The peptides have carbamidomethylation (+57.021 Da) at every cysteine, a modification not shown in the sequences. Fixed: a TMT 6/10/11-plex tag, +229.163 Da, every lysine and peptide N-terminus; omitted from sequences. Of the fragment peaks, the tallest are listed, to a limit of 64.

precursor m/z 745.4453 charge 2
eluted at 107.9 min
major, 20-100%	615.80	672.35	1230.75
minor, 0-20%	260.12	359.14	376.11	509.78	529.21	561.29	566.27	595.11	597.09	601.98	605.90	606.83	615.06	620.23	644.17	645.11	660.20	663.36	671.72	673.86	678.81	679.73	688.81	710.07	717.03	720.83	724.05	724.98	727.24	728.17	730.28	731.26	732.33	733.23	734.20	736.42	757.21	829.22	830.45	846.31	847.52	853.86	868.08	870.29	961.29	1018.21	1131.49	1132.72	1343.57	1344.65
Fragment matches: {"y2+": 260.12, "y3+": 359.14, "y5+": 529.21, "y6+": 644.17, "y7+": 757.21, "b4+": 733.23, "b5+": 846.31, "b6+": 961.29, "b7+": 1018.21, "b8+": 1131.49, "b9+": 1230.75, "b10+": 1343.57, "prec-H2O++": 736.42, "y6+ M+1": 645.11, "b4+ M+1": 734.20, "b10+ M+1": 1344.65}
Interpretation: YQVLLDGLVLQ
Probability: 99%
Calculated monoisotopic mass: 1488.8755 Da | Precursor mass error: +0.4 ppm | Matched intensity: 33% | Backbone bonds with an ion: 7 of 10 | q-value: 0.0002 | From protein: V-type proton ATPase subunit E 1 (Atp6v1e1, P50518) | Residues: 112-122 | Organism: Mus musculus | Precursor neutral mass: 1488.876 Da | Residues the ladder does not order: Y1-L4

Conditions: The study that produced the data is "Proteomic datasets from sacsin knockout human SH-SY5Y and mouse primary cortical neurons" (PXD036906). The sample originates from Mus musculus. Digested with trypsin. Fragmentation | CID. MS2 resolution: low (0.5 m/z tolerance).